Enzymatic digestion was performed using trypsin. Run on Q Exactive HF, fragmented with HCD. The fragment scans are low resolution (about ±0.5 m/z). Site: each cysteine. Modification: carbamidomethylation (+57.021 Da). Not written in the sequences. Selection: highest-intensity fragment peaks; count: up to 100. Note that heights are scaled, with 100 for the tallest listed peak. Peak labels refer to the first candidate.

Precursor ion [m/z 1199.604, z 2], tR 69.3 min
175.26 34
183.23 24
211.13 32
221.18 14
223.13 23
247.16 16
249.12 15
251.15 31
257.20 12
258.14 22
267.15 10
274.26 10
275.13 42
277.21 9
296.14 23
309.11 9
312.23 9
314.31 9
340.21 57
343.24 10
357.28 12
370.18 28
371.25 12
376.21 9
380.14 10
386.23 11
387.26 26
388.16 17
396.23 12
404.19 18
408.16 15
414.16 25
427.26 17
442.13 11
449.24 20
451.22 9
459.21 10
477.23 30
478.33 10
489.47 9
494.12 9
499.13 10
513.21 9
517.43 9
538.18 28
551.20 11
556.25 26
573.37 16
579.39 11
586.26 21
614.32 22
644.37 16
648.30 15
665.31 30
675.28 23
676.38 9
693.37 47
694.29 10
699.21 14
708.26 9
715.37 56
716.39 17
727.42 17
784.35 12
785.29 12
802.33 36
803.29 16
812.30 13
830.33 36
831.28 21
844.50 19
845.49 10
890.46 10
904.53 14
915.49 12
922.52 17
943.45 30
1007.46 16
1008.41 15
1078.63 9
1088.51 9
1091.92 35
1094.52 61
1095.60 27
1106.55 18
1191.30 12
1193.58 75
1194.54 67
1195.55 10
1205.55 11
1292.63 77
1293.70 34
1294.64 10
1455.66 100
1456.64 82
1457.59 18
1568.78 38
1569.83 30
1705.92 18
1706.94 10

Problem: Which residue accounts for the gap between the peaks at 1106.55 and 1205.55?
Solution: The interval measures 99.00 and matches valine (V), residue mass 99.07.

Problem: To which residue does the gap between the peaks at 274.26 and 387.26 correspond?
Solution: Difference 113.00, in line with leucine or isoleucine (L/I) (residue mass 113.08).

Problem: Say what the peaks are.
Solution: 175.26 = y1, 274.26 = y2, 387.26 = y3, 573.37 = y5, 644.37 = y6, 715.37 = y7, 844.50 = y8, 1007.46 = y9, 1094.52 = y10, 1193.58 = y11, 1292.63 = y12, 1455.66 = y13, 1568.78 = y14, 1705.92 = y15, 1091.92 = y19(2+), 427.26 = b4, 556.25 = b5, 693.37 = b6, 830.33 = b7, 943.45 = b8, 1106.55 = b9, 1205.55 = b10, 370.18 = y3-17, 296.14 = b3-18, 538.18 = b5-18, 675.28 = b6-18, 812.30 = b7-18, 1088.51 = b9-18, 665.31 = a6, 802.33 = a7, 915.49 = a8, 676.38 = b6-18 13C, 694.29 = b6 13C, 716.39 = y7 13C, 831.28 = b7 13C, 845.49 = y8 13C, 1095.60 = y10 13C, 1194.54 = y11 13C, 1293.70 = y12 13C, 1456.64 = y13 13C, 1569.83 = y14 13C, 1706.94 = y15 13C

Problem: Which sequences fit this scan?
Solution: DTPLEHHLYVVSYEAAGEIVR (99%)

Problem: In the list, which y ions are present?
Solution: y1, y2, y3, y5, y6, y7, y8, y9, y10, y11, y12, y13, y14, y15 and y19.

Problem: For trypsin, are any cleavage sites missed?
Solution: The peptide contains none.

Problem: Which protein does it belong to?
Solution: Dipeptidyl peptidase 9 (DPP9, Q86TI2), residues 520 to 540.